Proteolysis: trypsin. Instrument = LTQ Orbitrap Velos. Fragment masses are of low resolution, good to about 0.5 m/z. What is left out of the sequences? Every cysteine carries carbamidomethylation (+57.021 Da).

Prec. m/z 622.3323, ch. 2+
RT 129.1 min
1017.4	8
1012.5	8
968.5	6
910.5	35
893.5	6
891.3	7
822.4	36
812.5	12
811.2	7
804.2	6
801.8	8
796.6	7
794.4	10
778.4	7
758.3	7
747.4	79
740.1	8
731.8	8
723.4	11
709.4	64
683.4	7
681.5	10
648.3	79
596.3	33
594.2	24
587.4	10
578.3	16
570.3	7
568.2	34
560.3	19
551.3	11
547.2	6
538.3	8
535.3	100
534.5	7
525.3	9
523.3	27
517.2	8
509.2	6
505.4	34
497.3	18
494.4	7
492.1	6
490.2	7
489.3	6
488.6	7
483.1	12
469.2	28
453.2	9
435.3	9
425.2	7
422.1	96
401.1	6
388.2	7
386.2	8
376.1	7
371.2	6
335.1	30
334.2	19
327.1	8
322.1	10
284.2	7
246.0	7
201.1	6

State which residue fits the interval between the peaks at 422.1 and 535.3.
The spacing of 113.2 matches leucine or isoleucine (L/I), whose residue mass is 113.1.

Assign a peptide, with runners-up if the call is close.
LGYYVIISCR
Certainty: 99%

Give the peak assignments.
535.3 [y4], 422.1 [y3], 648.3 [y5], 747.4 [y6], 709.4 [b6], 822.4 [b7], 910.5 [y7], 596.3 [b5], 335.1 [y2], 469.2 [a4], 334.2 [b3], 497.3 [b4], 578.3 [b5-H2O], 794.4 [a7], 517.2 [y4-H2O]

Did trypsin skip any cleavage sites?
No missed sites.